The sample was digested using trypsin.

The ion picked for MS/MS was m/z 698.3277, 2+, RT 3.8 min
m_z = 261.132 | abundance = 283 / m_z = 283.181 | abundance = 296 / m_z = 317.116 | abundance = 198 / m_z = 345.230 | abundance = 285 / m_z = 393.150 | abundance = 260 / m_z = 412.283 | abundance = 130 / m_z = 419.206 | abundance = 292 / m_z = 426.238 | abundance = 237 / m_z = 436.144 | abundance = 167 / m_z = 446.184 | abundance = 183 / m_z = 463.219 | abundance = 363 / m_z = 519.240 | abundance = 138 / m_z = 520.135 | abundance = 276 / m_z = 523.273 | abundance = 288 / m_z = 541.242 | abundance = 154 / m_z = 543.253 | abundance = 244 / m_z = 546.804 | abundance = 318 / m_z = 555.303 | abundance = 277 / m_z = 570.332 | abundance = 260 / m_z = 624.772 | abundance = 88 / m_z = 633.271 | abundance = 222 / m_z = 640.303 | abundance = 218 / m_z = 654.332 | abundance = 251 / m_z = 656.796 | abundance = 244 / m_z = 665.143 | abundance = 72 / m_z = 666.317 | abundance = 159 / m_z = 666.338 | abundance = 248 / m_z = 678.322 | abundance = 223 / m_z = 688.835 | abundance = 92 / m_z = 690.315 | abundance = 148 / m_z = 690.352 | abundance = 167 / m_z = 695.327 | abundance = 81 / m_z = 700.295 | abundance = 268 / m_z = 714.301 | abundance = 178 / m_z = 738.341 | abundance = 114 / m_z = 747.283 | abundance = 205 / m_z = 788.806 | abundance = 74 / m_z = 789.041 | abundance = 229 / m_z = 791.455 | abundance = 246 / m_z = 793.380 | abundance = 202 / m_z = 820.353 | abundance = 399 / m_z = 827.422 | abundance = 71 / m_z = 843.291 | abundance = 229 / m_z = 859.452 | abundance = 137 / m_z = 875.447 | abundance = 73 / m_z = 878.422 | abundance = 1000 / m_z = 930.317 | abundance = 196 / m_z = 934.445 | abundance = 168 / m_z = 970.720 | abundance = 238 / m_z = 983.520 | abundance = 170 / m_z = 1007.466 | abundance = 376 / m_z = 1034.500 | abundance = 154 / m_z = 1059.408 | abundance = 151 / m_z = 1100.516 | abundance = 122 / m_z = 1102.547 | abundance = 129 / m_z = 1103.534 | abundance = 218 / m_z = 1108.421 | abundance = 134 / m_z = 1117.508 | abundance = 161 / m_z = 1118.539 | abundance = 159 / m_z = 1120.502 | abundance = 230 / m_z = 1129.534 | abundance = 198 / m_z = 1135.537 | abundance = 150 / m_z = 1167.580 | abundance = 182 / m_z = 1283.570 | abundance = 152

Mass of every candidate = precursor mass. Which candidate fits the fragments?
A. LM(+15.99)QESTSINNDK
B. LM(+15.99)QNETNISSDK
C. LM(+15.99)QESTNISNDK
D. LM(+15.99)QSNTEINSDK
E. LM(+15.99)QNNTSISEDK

(C)
Number of matched b and y ions: 4 for A, 2 for B, 6 for C, 4 for D and 3 for E.

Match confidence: 99%
Annotated peaks: y8 (878.422), b7 (820.353), y9 (1007.466), y4 (463.219), b2 (261.132), y11-NH3 2+ (633.271), y4-NH3 (446.184), y6 (690.352), y10-H2O (1117.508), y10 (1135.537)